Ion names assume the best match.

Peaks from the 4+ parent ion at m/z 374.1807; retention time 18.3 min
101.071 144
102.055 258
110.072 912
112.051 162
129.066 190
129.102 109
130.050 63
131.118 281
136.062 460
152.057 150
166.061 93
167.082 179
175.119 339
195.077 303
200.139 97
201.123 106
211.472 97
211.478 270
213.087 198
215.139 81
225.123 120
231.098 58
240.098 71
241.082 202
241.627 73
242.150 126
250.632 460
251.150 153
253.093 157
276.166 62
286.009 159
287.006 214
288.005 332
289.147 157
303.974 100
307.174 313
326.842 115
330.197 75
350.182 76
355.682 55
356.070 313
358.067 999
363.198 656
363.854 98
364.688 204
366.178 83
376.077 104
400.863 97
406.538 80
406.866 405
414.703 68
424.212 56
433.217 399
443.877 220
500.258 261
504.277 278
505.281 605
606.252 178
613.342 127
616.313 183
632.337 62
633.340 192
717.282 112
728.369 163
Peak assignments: immonium Q at 101.071, a_1 at 102.055, immonium H at 110.072, y_1 at 175.119, a_2 at 231.098, b_2-H2O at 241.082, y_4-H2O++ at 241.627, y_4++ at 250.632, y_2 at 276.166, y_7+++ at 289.147, y_5++ at 307.174, y_8+++ at 326.842, y_6-H2O++ at 355.682, y_3 at 363.198, y_6++ at 364.688, internal LHD at 366.178, y_7-H2O++ at 424.212, y_7++ at 433.217, y_4 at 500.258, y_5 at 613.342, y_6 at 728.369
What it could be:
* EEQELHDIHSTR, confident, 99%
Mods: none; Monoisotopic mass: 1492.6906 Da; Precursor mass error: +2.0 ppm; Backbone bonds with an ion: 8 of 11; Residues whose order the peaks leave open: E1-E4

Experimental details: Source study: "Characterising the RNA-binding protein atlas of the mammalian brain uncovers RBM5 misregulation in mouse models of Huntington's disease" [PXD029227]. The biological source of the sample is Mus musculus. Brain hemispheres were dissociated to single cells, UV254-cross-linked or not, lysed in GndHCl and LysC-digested. Lysates were pre-cleared with empty beads (some samples), pulled down with oligo(dT), RNase-treated and trypsin-digested. Peptides were desalted on SCX/C18 StageTips and run by nanoLC-MS/MS on a Q Exactive HF with HCD DDA top12. The sample: material: brain hemisphere dissociated cells; genotype: wild type (R6/2 littermate); treatment: not cross-linked; extract: oligo(dT) pull-down of RNA-bound peptides; method: Q Exactive HF, C18 nanoLC, DDA. Protease for the digest: trypsin. Fragmentation: HCD.